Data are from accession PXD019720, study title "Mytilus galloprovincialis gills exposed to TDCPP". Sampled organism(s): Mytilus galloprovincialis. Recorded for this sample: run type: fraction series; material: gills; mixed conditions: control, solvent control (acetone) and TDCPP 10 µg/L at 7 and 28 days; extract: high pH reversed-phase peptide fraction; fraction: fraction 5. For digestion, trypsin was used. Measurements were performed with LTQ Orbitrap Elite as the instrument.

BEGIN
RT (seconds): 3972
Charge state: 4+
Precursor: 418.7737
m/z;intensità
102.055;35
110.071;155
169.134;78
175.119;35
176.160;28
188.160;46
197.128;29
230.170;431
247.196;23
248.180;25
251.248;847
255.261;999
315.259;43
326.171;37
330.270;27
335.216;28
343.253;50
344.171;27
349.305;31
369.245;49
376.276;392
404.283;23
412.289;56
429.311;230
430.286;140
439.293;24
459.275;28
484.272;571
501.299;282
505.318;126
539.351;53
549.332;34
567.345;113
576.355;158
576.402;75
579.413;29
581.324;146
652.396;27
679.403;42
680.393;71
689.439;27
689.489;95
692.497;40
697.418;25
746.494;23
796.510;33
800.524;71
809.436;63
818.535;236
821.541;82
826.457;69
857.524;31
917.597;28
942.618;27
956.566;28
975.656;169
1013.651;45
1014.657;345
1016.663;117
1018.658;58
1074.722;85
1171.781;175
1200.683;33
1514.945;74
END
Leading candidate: [TMT6plex]-RDPVELK[TMT6plex]K[TMT6plex] 99%
Theoretical neutral mass: 1671.0652 Da
Matched intensity: 34%
Cleavages seen: 5 of 7
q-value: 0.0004
Precursor neutral mass: 1671.066 Da
Order taken from the database: R1-D2, L6-K7
Ion assignments: 102.06 -> imm. E, 230.17 -> intact tag, 326.17 -> internal PVE, 376.28 -> y1, 484.27 -> b2-NH3, 501.30 -> b2, 581.32 -> b3-NH3, 679.40 -> b4-H2O, 680.39 -> b4-NH3, 697.42 -> b4, 796.51 -> internal PVELK[TMT6plex], 809.44 -> b5-NH3, 826.46 -> b5, 975.66 -> y4, 1074.72 -> y5, 1171.78 -> y6